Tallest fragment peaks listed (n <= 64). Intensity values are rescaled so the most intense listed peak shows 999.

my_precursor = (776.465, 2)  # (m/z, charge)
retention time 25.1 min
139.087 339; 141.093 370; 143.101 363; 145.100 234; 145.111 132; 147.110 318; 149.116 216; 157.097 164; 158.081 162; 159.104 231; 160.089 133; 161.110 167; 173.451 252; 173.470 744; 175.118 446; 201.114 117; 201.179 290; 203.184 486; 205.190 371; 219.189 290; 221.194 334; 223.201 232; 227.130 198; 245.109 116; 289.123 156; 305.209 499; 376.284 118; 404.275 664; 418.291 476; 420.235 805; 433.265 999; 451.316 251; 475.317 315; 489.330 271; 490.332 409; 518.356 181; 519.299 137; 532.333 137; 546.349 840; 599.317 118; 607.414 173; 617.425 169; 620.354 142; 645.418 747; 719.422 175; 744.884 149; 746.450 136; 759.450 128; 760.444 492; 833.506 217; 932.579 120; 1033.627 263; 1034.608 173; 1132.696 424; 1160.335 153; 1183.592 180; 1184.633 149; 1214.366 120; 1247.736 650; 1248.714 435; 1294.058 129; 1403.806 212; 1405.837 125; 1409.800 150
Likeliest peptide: [iTRAQ8plex]-DVTVPEK[iTRAQ8plex]R
Confidence: 0.99
Mods: an iTRAQ 8-plex tag on the N-terminus and an iTRAQ 8-plex tag on K7; Bonds covered: 6 of 7; Neutral mass: 1550.915 Da; Residues whose order the peaks leave open: P5-E6
Marked peaks: {"y1": 175.118, "y2": 607.414, "y4": 833.506, "y5": 932.579, "y6": 1033.627, "y7": 1132.696, "b1": 420.235, "b3": 620.354, "b4": 719.422, "tag ion": 305.209}

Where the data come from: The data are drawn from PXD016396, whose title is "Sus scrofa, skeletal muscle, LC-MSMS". The analysed material came from Sus scrofa domesticus. Proteolysis: trypsin. The fragmentation method was HCD, and the measurements were made on Orbitrap Fusion.